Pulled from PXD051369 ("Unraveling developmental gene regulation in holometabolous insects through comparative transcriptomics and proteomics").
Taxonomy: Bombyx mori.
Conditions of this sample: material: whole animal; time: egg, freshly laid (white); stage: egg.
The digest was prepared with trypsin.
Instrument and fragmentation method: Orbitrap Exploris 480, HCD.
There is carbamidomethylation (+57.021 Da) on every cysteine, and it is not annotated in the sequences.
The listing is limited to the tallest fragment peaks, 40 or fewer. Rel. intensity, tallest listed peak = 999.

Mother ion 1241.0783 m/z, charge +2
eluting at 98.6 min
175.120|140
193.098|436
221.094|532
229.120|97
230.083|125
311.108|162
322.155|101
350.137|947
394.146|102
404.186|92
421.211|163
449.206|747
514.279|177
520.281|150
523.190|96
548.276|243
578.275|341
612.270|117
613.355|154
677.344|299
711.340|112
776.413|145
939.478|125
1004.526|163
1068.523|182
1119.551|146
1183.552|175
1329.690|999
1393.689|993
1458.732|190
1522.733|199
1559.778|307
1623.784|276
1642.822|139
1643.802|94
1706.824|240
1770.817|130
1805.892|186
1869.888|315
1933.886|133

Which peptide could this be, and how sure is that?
{"GYEVVYM[Oxidation]TEPIDEYVVQQM[Oxidation]R": "near certain, 99%"}

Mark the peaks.
175.120 = y1, 322.155 = y2, 578.275 = y4, 677.344 = y5, 776.413 = y6, 939.478 = y7, 1068.523 = y8, 1183.552 = y9, 1393.689 = y11, 1522.733 = y12, 1623.784 = y13, 1770.817 = y14, 1933.886 = y15, 221.094 = b2, 350.137 = b3, 449.206 = b4, 548.276 = b5, 711.340 = b6, 514.279 = y4-CH4SO, 1004.526 = y8-CH4SO, 1119.551 = y9-CH4SO, 1329.690 = y11-CH4SO, 1458.732 = y12-CH4SO, 1559.778 = y13-CH4SO, 1706.824 = y14-CH4SO, 1869.888 = y15-CH4SO, 193.098 = a2, 421.211 = a4, 520.281 = a5, 229.120 = internal-EV, 311.108 = internal-YM[Oxidation]

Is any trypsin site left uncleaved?
Missed cleavages: none.

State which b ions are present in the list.
b2, b3, b4, b5 and b6.

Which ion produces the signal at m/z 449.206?
The identity of the m/z 449.206 peak is b4: the first 4 residues (GYEV), charge 1+.

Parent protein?
Heat shock protein 83 (Hsp83, Q9BLC5), residues 500 to 519 (other genes whose proteins hold it: 1).